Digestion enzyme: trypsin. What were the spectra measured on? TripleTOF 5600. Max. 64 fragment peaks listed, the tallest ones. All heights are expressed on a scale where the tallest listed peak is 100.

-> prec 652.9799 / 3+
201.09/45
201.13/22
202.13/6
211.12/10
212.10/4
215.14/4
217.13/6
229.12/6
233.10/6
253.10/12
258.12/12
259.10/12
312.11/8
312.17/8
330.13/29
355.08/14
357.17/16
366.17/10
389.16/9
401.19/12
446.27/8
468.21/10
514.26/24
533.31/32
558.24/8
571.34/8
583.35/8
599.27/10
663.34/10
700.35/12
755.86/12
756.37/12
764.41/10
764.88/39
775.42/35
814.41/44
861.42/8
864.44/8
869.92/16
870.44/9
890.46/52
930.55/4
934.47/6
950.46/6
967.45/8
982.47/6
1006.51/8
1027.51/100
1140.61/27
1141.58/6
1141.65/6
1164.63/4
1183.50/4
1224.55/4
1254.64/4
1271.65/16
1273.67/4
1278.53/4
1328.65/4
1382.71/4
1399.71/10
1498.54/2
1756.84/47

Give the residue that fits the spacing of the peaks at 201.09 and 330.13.
They sit 129.04 apart, and that matches glutamate (E) (residue mass 129.04).

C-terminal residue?
Arginine, i.e. R.

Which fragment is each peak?
201.09 [b2], 229.12 [internal EV], 312.11 [b3-H2O], 330.13 [b3], 446.27 [y4], 514.26 [y9²⁺], 533.31 [y5], 558.24 [b5], 700.35 [y12²⁺], 755.86 [y13-H2O²⁺], 756.37 [y13-NH3²⁺], 764.88 [y13²⁺], 775.42 [y7], 814.41 [y14²⁺], 869.92 [y15-H2O²⁺], 890.46 [y8], 934.47 [y16-H2O²⁺], 1027.51 [y9], 1140.61 [y10], 1271.65 [y11], 1399.71 [y12], 1756.84 [y15]

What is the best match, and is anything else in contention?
{"AEEVEQMIHDLESSIAR": "firm"}